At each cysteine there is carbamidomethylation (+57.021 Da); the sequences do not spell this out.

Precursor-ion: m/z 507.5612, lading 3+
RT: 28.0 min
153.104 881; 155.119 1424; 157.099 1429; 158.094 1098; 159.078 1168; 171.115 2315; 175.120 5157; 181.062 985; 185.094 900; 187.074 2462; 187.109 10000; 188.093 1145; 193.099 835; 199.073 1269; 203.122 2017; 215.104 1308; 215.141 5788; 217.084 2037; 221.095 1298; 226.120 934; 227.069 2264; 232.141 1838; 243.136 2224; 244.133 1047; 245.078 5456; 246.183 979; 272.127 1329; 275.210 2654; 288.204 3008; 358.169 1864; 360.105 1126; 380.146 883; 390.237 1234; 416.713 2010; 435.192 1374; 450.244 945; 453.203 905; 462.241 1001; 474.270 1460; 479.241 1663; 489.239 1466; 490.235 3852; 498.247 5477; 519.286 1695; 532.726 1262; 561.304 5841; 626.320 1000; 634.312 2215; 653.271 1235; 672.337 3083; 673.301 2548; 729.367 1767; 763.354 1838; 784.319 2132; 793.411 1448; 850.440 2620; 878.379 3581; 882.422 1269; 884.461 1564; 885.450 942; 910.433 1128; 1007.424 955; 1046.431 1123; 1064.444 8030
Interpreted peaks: y2 +KK 275.210 | y3 +D 390.237 | y4 +E 519.286 | y5 +D 634.312 | y6 +E 763.354 | y7 +D 878.379 | y8 +E 1007.424 | y9 +G 1064.444 | y9++ 532.726 | b2 +IE 243.136 | b3 +D 358.169 | y3-NH3++ 187.109 | y9-H2O 1046.431 | a2 215.141 | internal DVG 272.127 | internal DED 360.105
Candidates:
#1 IEDVGEDEDEDKK - 0.99
Modifications: none; Intensity explained: 34%; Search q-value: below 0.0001

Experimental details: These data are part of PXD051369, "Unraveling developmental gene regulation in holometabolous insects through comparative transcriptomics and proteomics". Derived from Bombyx mori. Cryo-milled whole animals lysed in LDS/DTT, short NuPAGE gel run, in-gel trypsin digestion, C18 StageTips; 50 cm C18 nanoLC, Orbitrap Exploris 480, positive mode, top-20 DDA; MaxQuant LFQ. Conditions of this sample: material: whole animal; time: egg, freshly laid (white); stage: egg. Protease used: trypsin. Fragmentation: HCD; instrument: Orbitrap Exploris 480.